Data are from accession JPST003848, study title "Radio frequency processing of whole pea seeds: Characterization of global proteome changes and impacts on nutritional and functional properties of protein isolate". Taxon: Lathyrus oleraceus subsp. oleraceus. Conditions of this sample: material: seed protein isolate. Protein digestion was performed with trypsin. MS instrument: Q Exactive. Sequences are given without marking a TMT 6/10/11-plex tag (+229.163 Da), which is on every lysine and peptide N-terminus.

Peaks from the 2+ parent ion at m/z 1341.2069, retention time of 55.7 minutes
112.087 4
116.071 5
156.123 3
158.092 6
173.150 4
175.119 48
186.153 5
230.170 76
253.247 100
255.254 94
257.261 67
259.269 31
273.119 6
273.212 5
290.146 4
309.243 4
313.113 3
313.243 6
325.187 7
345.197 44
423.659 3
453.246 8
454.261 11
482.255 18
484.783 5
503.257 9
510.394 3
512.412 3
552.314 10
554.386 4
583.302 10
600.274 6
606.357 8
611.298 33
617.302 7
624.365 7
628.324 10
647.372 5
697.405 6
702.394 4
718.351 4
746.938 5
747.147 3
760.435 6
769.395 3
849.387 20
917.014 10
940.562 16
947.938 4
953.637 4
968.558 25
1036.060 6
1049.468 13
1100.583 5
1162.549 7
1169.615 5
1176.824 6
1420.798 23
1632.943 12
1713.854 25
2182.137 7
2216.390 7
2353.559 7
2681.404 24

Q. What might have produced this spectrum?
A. DHEKPVQQVIAEMTNGGVDR
Confidence: 0.99

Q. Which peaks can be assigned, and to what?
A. y1 (175.119), y2 (290.146), y5 (503.257), y6 (617.302), y7 (718.351), y8 (849.387), y10 (1049.468), y11 (1162.549), y16 (1713.854), y17^2 (1036.060), y18^2 (1100.583), b1 (345.197), b2 (482.255), b3 (611.298), b4 (968.558), b8 (1420.798), b10 (1632.943), b12^2 (917.014), y1-NH3 (158.092), y2-NH3 (273.119), y6-NH3 (600.274), y18-H2O (2182.137), a2 (454.261), a3 (583.302), a4 (940.562), precursor (2681.404), int(PVQ) (325.187), int(PVQQ) (453.246), int(PVQQV) (552.314), int(KPV) (554.386), int(HEK-H2O) (606.357), int(HEK) (624.365), Imm-R-NH3 (112.087), whole tag (230.170)

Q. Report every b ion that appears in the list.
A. b1, b2, b3, b4, b8, b10 and b12.

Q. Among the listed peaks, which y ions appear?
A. y1, y2, y5, y6, y7, y8, y10, y11, y16, y17 and y18.